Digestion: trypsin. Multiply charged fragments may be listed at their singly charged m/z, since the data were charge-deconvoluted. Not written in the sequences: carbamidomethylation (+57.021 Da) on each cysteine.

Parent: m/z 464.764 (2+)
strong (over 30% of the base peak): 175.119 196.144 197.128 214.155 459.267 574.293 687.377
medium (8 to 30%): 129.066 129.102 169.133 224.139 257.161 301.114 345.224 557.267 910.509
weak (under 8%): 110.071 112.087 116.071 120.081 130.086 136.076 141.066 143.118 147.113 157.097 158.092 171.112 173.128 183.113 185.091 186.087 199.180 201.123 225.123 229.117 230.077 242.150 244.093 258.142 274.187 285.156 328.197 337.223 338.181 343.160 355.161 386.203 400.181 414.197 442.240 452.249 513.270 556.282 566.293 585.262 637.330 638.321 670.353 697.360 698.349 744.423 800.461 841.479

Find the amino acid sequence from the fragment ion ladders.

Taking the precursor at m/z 464.764 with its charge of 2+, we get a neutral mass of 927.513 Da.

The y ions, taken from the C-terminus, build up from water plus a proton (19.018):
y1 175.119: +156.101 = R
y2 274.187: +99.068 = V
y3 345.224: +71.037 = A
y4 459.267: +114.043 = N
y5 574.293: +115.026 = D
y6 687.377: +113.084 = L/I
y7 800.461: +113.084 = L/I
From the last y ion to the whole peptide (MH+): 128.06 = Q

Peptide matched to the spectrum: QIIDNAVR, computed mass 927.514 Da. These steps cannot tell L from I.

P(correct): 0.99
Peaks accounted for: 687.377 y6, 574.293 y5, 459.267 y4, 175.119 y1, 214.155 a2, 224.139 b2-H2O, 345.224 y3, 557.267 y5-NH3, 301.114 internal-DNA, 257.161 y2-NH3, 800.461 y7, 442.240 y4-NH3, 158.092 y1-NH3, 229.117 internal-ID, 242.150 b2, 143.118 internal-AV-CO, 274.187 y2, 414.197 internal-IDNA, 670.353 y6-NH3, 452.249 b4-H2O, 225.123 b2-NH3, 343.160 internal-IDN, 637.330 b6-H2O, 201.123 internal-ID-CO, 171.112 internal-AV, 230.077 internal-DN, 566.293 b5-H2O, 328.197 y3-NH3, 337.223 b3-H2O, 285.156 internal-NAV, 186.087 internal-NA, 400.181 internal-DNAV, 556.282 y5-H2O, 112.087 imm. R-NH3